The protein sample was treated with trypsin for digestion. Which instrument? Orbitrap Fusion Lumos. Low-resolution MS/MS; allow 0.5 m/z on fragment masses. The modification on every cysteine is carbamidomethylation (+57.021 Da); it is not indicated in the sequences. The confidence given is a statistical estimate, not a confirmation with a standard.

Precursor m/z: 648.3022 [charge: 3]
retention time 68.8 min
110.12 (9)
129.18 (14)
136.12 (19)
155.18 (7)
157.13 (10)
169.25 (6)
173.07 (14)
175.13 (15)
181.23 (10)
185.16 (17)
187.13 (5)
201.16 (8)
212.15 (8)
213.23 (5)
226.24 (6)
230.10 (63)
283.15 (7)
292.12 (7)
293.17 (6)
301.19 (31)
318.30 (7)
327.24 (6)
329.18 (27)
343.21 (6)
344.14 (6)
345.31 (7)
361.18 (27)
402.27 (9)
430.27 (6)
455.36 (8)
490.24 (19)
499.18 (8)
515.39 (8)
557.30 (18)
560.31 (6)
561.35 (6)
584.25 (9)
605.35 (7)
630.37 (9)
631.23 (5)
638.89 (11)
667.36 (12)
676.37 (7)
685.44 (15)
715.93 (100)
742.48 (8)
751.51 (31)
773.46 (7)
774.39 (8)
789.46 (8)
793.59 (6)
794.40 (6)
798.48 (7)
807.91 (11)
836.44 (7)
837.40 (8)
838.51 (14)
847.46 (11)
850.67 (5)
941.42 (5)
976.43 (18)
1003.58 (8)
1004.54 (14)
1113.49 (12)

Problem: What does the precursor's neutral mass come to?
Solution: 1941.885 Da, where the mass equals 3 times (m/z − 1.00728).

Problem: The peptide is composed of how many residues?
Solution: Its length is 17 residues.

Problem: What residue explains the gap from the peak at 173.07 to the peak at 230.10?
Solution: The residue mass of glycine (G) is 57.02, which matches the gap of 57.03.

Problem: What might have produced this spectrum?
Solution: DGGVIAPGYHEELDEWR - secure

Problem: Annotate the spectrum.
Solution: immonium H 110.12, immonium Y 136.12, y1-H2O 157.13, b2 173.07, y1 175.13, y2²⁺ 181.23, b3-H2O 212.15, b3 230.10, a4 301.19, b4 329.18, y2-H2O 343.21, y2-NH3 344.14, y2 361.18, y3 490.24, y8²⁺ 557.30, y4 605.35, y9²⁺ 638.89, b8 or y10²⁺ 667.36, y11²⁺ 715.93, y12-H2O²⁺ 742.48, y12²⁺ 751.51, y13²⁺ 807.91, y6 847.46, y7 976.43, y8 1113.49

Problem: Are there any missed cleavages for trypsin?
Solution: No missed cleavages.

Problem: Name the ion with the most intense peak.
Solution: At m/z 715.93 the ion is y11²⁺, which denotes the last 11 residues (PGYHEELDEWR), charge 2+.

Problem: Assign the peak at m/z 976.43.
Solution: At m/z 976.43: y7, corresponding to the last 7 residues (EELDEWR), charge 1+.

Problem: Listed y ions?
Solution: y1, y2, y3, y4, y6, y7, y8, y9, y11, y12 and y13.